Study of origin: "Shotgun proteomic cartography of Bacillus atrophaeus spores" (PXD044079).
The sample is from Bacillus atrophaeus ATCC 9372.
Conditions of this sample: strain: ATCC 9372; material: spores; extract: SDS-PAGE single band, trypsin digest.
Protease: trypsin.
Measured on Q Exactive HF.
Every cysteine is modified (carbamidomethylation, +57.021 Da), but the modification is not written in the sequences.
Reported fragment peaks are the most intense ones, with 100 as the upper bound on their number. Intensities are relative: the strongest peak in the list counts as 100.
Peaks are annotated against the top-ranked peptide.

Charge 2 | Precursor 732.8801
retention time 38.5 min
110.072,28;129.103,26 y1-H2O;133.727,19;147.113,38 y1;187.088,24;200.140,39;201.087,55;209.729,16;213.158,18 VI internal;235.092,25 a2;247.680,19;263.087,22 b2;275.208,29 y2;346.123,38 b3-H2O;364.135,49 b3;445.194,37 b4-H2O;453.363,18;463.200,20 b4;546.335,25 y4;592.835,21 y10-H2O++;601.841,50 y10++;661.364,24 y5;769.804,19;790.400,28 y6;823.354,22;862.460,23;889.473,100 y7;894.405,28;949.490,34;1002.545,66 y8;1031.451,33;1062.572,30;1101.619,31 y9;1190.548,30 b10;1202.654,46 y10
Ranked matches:
1. MMTVIVEDRDKK (99%)
Formula: C61H109N17O20S2
Calculated mass: 1463.7476 Da
Share of listed intensity explained: 64%
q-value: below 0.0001
Stretches of unproven order: R9-D10